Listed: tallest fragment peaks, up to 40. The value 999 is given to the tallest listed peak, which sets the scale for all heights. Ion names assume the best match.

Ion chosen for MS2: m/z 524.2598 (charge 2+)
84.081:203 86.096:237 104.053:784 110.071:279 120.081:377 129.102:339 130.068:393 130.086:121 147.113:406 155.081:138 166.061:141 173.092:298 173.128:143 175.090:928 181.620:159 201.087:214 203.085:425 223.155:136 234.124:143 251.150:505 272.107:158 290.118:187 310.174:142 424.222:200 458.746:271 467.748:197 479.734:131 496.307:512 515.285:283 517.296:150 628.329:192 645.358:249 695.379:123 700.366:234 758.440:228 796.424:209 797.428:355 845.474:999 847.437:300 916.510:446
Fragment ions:
y1	147.11
immonium F	120.08
y1-H2O	129.10
y6	847.44
a2	173.09
y5	700.37
b2	201.09
immonium K-NH3	84.08
y6++	424.22
y2	310.17
y7-H2O++	479.73
y1-NH3	130.09
Sequences that fit:
#1 AEFFDKYK - 95%
Mass error: -2.1 ppm | Share of listed intensity explained: 25% | Backbone bonds with an ion: 4 of 7 | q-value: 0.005 | Precursor neutral mass: 1046.505 Da | Order taken from the database: A1-E2, F4-K6

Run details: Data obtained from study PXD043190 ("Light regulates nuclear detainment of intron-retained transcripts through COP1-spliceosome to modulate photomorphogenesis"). Sample species: Arabidopsis thaliana. Recorded for this sample: genotype: DCS1 overexpression (YFP tag); treatment: immunoprecipitation bait DCS1 (YFP tag). The digesting enzyme was trypsin. The peptide ions were fragmented by HCD; the mass spectrometer was Orbitrap Fusion.